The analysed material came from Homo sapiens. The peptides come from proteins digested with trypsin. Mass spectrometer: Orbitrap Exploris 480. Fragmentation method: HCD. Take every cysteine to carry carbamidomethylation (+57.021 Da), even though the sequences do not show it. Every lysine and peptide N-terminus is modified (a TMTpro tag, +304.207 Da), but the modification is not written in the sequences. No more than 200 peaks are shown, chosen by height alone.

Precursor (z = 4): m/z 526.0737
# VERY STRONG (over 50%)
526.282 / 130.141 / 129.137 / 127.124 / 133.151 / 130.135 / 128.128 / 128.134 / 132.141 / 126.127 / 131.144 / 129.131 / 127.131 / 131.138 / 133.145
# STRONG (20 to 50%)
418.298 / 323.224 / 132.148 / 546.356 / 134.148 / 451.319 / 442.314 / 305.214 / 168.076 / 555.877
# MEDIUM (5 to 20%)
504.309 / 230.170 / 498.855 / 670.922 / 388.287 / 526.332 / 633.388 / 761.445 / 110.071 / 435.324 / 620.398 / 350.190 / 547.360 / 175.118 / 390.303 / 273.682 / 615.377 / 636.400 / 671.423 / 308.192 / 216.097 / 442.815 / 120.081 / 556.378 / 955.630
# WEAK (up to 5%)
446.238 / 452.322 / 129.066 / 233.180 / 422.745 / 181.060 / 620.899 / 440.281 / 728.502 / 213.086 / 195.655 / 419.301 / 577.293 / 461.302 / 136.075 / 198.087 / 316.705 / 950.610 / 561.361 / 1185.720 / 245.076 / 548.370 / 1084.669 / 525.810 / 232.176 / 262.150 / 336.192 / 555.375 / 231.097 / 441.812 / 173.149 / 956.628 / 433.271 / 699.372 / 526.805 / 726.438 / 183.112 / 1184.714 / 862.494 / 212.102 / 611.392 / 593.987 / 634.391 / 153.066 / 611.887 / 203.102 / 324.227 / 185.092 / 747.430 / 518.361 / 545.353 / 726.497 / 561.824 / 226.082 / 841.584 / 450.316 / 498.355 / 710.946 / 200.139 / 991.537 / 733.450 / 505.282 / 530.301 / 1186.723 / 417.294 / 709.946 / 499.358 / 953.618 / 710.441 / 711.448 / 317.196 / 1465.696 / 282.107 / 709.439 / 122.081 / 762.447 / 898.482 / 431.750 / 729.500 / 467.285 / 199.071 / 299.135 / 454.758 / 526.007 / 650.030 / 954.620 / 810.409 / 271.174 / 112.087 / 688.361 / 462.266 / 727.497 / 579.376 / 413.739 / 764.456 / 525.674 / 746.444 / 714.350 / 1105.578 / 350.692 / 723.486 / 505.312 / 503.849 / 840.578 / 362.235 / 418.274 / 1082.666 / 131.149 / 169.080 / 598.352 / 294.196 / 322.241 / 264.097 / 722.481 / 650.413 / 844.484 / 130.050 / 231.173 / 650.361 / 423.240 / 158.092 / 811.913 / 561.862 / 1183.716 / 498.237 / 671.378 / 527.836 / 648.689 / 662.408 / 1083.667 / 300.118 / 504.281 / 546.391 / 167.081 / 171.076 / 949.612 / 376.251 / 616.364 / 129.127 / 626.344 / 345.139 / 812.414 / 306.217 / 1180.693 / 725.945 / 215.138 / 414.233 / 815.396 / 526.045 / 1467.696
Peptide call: LQSQTENLKK [very strong, 99%]
Chemical formula: C74[13C]21H164N18[15N]6O27 | Monoisotopic mass: 2100.2724 Da | Matched intensity: 69% | Backbone bonds with an ion: 9 of 9 | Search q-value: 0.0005 | Protein match: Keratin, type II cytoskeletal 78 (KRT78, Q8N1N4) | Location: 339-348 | Species: Homo sapiens | Order taken from the database: none
Peak annotations:
tag reporter	126.13
tag reporter	127.12
tag reporter	127.13
tag reporter	128.13
tag reporter	128.13
tag reporter	129.13
tag reporter	129.13
tag reporter	129.14
tag reporter	130.14
tag reporter	130.14
tag reporter	131.14
tag reporter	131.14
tag reporter	131.15
tag reporter	132.14
tag reporter	132.15
tag reporter	133.15
tag reporter	133.15
tag reporter	134.15
tag ion	305.21
tag ion iso1	306.22
internal TEN	345.14
a1	390.30
b1	418.30
b1 iso1	419.30
y2^2+	442.31
y2^2+ iso1	442.82
y1	451.32
y1 iso1	452.32
y3^2+	498.86
y3^2+ iso1	499.36
a2	518.36
b2	546.36
b2 iso1	547.36
y4^2+	555.88
y4^2+ iso1	556.38
y5-H2O^2+	611.39
b3-H2O	615.38
b3-NH3	616.36
y5^2+	620.40
y5^2+ iso1	620.90
b3	633.39
b3 iso1	634.39
y6-NH3^2+	662.41
y6^2+	670.92
y6^2+ iso1	671.42
y7-H2O^2+	725.95
y7-NH3^2+	726.44
a4	733.45
b4	761.45
b4 iso1	762.45
b5-H2O	844.48
b5	862.49
b6	991.54
b7	1105.58